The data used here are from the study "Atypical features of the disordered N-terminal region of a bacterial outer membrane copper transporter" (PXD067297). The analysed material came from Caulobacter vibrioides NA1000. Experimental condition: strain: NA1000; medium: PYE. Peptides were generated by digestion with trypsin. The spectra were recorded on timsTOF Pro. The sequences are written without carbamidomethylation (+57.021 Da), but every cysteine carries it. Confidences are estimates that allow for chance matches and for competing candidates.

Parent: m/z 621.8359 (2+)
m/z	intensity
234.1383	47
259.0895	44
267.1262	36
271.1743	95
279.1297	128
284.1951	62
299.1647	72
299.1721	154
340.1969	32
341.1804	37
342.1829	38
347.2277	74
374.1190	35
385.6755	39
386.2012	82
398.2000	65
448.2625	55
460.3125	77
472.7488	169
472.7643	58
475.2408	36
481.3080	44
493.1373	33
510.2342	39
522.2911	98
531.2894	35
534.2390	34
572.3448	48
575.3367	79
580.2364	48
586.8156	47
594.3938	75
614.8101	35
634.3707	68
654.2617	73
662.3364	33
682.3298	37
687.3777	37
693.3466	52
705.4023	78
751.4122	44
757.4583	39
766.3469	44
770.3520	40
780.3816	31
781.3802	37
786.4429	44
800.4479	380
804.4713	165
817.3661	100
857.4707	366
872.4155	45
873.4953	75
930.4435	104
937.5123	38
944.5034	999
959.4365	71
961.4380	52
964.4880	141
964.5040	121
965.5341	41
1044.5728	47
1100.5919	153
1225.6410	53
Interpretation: AAGVSGPQDLLSK (secure, 99%)
Chemical formula: C53H91N15O19 | Calculated monoisotopic mass: 1241.6616 Da | Share of listed intensity explained: 49% | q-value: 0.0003 | Taxon: Caulobacter vibrioides | Observed mass: 1241.657 Da
Interpreted peaks: y_3 at 347.2277, y_4 at 460.3125, y_5 at 575.3367, y_7 at 800.4479, y_8 at 857.4707, y_9 at 944.5034, y_9^2 at 472.7488, y_10^2 at 522.2911, y_11 at 1100.5919, b_4 at 299.1721, b_5 at 386.2012, a_4 at 271.1743, int VSGP at 341.1804